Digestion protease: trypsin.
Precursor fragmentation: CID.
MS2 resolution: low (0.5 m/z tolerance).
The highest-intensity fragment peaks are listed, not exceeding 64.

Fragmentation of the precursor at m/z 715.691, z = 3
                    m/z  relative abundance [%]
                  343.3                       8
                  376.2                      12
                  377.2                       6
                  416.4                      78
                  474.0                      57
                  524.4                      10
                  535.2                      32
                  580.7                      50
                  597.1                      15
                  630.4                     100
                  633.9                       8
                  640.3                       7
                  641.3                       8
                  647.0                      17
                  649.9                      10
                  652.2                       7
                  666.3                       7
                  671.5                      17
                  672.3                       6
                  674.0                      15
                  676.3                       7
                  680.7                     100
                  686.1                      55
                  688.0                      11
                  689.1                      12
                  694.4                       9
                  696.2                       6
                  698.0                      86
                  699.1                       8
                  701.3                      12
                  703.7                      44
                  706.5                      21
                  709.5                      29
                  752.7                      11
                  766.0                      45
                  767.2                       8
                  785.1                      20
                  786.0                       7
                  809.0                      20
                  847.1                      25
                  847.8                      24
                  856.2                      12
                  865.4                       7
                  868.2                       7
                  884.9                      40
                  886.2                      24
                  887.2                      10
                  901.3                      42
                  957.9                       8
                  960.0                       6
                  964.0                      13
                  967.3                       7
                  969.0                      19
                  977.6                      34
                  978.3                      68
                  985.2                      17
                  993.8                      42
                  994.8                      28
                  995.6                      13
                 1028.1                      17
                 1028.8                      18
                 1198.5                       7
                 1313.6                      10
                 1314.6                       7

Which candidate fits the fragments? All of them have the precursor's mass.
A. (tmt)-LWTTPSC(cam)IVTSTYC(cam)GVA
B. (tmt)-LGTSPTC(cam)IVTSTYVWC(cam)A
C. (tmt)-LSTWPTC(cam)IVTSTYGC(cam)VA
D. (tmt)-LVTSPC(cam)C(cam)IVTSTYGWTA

D

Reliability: firm, 99%
Annotated peaks: b1 = 343.3; b8^2 = 580.7; y5 = 597.1; b9^2 or b4 = 630.4; b10^2 = 680.7; y6 = 698.0; y6 iso1 = 699.1; b12-18^2 = 766.0; y7-18 = 767.2; y7 = 785.1; y7 iso1 = 786.0; b13^2 = 856.2; y8-18 = 868.2; b14^2 = 884.9; y8 = 886.2; y9-18 = 967.3; b15-18^2 = 969.0; b15^2 = 978.3; y9 = 985.2; b16^2 = 1028.8